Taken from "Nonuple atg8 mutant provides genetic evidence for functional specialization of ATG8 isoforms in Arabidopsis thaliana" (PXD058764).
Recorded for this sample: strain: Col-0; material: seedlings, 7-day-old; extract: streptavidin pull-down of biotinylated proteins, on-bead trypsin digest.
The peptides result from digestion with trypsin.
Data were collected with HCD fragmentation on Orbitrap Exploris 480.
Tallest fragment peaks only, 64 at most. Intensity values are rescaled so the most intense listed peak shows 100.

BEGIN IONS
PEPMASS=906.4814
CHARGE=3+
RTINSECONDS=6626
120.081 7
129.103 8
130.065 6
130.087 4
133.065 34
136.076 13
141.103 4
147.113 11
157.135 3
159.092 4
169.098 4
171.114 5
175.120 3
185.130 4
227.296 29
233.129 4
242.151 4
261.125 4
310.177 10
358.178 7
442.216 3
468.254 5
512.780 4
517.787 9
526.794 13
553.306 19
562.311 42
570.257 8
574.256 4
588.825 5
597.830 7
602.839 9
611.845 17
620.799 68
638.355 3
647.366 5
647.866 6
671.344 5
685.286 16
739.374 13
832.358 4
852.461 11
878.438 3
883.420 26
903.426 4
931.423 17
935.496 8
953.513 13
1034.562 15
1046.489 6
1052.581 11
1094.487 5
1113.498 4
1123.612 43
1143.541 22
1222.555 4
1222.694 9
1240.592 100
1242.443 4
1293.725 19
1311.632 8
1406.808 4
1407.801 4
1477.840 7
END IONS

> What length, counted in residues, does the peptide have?
Residue count: 25.

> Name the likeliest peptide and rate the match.
SSNITHVLTVAVALAPPYPDDFVYK (confidence 99%)

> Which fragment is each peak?
120.08 is immonium F, 129.10 is y(1)-H2O, 130.09 is y(1)-NH3, 136.08 is immonium Y, 141.10 is int. AP-CO, 147.11 is y(1), 157.14 is int. AL-CO, 169.10 is int. AP, 171.11 is int. VA, 185.13 is int. AL, 233.13 is int. PY-CO, 242.15 is int. AVA, 261.13 is int. PY, 310.18 is y(2), 358.18 is int. PPY, 442.22 is y(7)++, 468.25 is b(9)-H2O++, 517.79 is b(10)-H2O++, 526.79 is b(10)++, 553.31 is b(11)-H2O++, 562.31 is b(11)++, 570.26 is int. PPYPD, 574.26 is int. PDDFV, 602.84 is b(12)-H2O++, 611.85 is b(12)++, 620.80 is y(10)++, 638.36 is b(13)-H2O++, 647.37 is b(13)++, 647.87 is b(13)++ isotope, 671.34 is y(5), 685.29 is int. PPYPDD, 739.37 is b(7), 852.46 is b(8), 883.42 is y(7), 935.50 is b(9)-H2O, 953.51 is b(9), 1034.56 is b(10)-H2O, 1046.49 is y(8), 1052.58 is b(10), 1123.61 is b(11), 1143.54 is y(9), 1222.69 is b(12), 1240.59 is y(10), 1293.73 is b(13), 1311.63 is y(11), 1406.81 is b(14), 1407.80 is b(14) isotope, 1477.84 is b(15)

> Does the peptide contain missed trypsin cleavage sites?
None.

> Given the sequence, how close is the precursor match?
Compared with the calculated m/z (906.4777), the error amounts to +4.1 ppm.

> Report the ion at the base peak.
m/z 1240.592 is y(10): the last 10 residues (PPYPDDFVYK), charge 1+.

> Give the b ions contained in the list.
b7, b8, b9, b10, b11, b12, b13, b14 and b15.